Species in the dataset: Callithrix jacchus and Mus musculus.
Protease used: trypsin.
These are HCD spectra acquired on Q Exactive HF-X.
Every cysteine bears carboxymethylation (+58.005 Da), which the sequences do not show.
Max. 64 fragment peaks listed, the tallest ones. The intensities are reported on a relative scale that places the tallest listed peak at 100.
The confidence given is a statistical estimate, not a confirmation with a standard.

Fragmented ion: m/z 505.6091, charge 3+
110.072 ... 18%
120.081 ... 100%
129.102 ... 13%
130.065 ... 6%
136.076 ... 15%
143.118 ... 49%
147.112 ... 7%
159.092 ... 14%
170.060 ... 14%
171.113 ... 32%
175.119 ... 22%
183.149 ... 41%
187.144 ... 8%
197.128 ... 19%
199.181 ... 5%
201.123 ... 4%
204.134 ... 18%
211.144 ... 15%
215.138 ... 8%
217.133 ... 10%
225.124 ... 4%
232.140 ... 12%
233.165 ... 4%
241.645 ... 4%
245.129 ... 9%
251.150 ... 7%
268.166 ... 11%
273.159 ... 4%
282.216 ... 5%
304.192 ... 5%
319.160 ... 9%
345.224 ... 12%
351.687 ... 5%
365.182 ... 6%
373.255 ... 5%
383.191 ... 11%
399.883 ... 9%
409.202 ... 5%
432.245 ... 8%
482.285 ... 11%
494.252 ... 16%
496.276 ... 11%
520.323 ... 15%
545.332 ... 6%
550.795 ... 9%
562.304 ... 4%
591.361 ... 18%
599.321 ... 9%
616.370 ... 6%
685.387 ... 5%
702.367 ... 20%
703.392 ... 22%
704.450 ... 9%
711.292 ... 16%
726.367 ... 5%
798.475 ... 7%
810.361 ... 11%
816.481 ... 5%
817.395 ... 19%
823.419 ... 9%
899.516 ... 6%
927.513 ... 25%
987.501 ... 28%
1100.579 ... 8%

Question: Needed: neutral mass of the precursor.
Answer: Taking the proton mass 1.00728 off the m/z and then multiplying by 3 gives 1513.805 Da.

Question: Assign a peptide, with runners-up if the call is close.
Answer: AVFPLGLDGYHIGR, 99%

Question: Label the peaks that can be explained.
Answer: 175.119: y1, 232.140: y2, 345.224: y3, 482.285: y4, 241.645: y4++, 702.367: y6, 351.687: y6++, 817.395: y7, 409.202: y7++, 987.501: y9, 494.252: y9++, 1100.579: y10, 550.795: y10++, 599.321: y11++, 399.883: y11+++, 171.113: b2, 143.118: a2, 183.149: PL-CO internal, 211.144: PL internal, 217.133: FP-CO internal, 245.129: FP internal, 251.150: HI internal, 268.166: PLG internal, 496.276: PLGLD internal, 110.072: immonium H, 120.081: immonium F, 136.076: immonium Y